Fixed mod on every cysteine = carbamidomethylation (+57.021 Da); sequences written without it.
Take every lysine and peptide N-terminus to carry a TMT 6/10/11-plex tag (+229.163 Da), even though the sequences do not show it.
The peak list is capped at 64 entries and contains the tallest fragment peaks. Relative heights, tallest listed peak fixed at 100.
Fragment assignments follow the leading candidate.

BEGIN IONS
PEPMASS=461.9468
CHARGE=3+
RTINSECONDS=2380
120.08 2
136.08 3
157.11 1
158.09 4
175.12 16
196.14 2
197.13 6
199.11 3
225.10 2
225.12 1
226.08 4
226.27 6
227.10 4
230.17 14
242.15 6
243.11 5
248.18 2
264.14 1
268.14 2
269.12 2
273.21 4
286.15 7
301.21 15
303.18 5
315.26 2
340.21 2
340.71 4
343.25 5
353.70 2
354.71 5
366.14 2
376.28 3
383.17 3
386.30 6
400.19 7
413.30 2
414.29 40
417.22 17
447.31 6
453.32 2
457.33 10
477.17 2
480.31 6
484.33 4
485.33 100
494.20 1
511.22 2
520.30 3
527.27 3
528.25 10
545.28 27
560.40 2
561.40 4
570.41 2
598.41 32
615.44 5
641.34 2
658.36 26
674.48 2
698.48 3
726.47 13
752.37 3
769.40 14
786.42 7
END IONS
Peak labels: {"157.11": "y1-H2O", "158.09": "y1-NH3", "175.12": "y1", "230.17": "cleaved tag", "242.15": "LQ internal", "243.11": "QN internal", "273.21": "a1", "286.15": "y2-NH3", "301.21": "b1", "303.18": "y2", "386.30": "a2", "400.19": "y3-NH3", "414.29": "b2", "417.22": "y3", "457.33": "a3", "485.33": "b3", "527.27": "y4-H2O", "528.25": "y4-NH3", "545.28": "y4", "570.41": "a4", "598.41": "b4", "641.34": "y5-NH3", "658.36": "y5", "698.48": "a5", "726.47": "b5", "769.40": "y6-NH3", "786.42": "y6"}
Peptide candidates:
1. ALALQLQNQR | confident, 99%
PTMs: only the fixed ones | Formula: C57[13C]4H107N18[15N]O17 | Share of listed intensity explained: 78% | Cleavages seen: 9 of 9 | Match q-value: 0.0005 | Protein's organism: Homo sapiens | Precursor neutral mass: 1382.819 Da | Order taken from the database: none

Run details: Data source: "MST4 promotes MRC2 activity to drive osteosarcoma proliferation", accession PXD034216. The origin of the sample is Homo sapiens. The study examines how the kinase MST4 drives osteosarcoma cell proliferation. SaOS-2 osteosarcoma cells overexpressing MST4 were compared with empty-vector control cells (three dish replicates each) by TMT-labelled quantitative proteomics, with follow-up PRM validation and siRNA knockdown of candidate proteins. Sample details: strain: SaOS-2; material: osteosarcoma cells; tmt mix: MST4 overexpression and empty vector control, three replicates each. The enzyme used for digestion was trypsin. Setup: Orbitrap Fusion, HCD.